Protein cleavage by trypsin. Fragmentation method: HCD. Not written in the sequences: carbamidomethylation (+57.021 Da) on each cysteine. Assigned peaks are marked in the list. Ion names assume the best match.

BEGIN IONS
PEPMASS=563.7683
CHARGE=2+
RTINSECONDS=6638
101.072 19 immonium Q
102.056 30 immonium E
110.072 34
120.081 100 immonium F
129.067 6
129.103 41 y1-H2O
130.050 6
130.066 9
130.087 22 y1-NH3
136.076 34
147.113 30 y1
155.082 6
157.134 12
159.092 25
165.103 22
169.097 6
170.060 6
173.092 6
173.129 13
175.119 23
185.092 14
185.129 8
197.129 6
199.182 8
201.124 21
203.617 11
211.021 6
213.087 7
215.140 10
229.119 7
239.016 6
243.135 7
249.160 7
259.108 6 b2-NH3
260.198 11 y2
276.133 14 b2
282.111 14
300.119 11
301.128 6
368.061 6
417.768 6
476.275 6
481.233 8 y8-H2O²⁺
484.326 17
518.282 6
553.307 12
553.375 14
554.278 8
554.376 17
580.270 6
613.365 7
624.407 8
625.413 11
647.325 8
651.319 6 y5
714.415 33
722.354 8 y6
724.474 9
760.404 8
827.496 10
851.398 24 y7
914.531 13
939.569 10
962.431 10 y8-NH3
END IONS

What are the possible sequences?
FQEAMEMLK - 0.99

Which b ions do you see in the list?
b2.